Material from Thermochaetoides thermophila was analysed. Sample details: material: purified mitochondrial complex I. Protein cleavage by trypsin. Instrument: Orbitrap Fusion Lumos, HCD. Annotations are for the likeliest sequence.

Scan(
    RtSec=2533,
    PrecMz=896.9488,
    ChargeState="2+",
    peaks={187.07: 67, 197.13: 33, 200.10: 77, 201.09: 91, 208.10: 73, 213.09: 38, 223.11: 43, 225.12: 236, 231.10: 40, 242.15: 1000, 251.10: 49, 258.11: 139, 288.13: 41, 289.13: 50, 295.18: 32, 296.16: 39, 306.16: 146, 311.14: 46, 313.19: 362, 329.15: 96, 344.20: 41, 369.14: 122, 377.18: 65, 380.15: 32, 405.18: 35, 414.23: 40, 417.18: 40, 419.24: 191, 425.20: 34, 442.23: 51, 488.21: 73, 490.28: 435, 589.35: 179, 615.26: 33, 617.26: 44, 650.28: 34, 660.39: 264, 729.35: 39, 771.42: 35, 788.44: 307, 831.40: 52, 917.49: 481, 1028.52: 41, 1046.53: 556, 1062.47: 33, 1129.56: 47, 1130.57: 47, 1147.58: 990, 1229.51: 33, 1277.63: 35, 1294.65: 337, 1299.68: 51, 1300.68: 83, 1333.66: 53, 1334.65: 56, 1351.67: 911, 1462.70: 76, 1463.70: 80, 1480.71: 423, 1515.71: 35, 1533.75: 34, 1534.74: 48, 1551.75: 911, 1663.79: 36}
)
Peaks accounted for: y(2)+ +MR = 306.16, y(3)+ +L = 419.24, y(4)+ +A = 490.28, y(5)+ +V = 589.35, y(6)+ +A = 660.39, y(7)+ +Q = 788.44, y(8)+ +E = 917.49, y(9)+ +E = 1046.53, y(10)+ +T = 1147.58, y(11)+ +F = 1294.65, y(12)+ +G = 1351.67, y(13)+ +E = 1480.71, y(14)+ +A = 1551.75, b(2)+ +LQ = 242.15, b(3)+ +A = 313.19, b(4)+ +E = 442.23, y(2)-NH3+ = 289.13, y(7)-NH3+ = 771.42, y(9)-H2O+ = 1028.52, y(10)-H2O+ = 1129.56, y(11)-NH3+ = 1277.63, y(12)-H2O+ = 1333.66, y(13)-H2O+ = 1462.70, y(14)-H2O+ = 1533.75, y(15)-H2O++ = 831.40, b(2)-NH3+ = 225.12, b(3)-H2O+ = 295.18, b(3)-NH3+ = 296.16, b(4)-NH3+ = 425.20, b(7)-H2O+ = 729.35, a(4)+ = 414.23, internal-EG = 187.07, internal-QA = 200.10, internal-AE = 201.09, internal-TE-H2O = 213.09, internal-TE = 231.10, internal-EQ = 258.11, internal-QAE-H2O = 311.14, internal-QAE = 329.15, internal-AEGF = 405.18, y(10)-H2O+ iso1 = 1130.57, y(12)-H2O+ iso1 = 1334.65, y(13)-H2O+ iso1 = 1463.70
Best match: LQAEGFTEEQAVALMR
Assignment confidence: near certain
Competing matches: -
Theoretical neutral mass: 1791.8825 Da
Error: +0.3 ppm
Cleavages seen: 13 of 15
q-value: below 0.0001
From protein: DUF1640 domain-containing protein (CTHT_0072940, G0SHP9)
Position in protein: 69-84
Protein's organism: Chaetomium thermophilum
Measured neutral mass: 1791.883 Da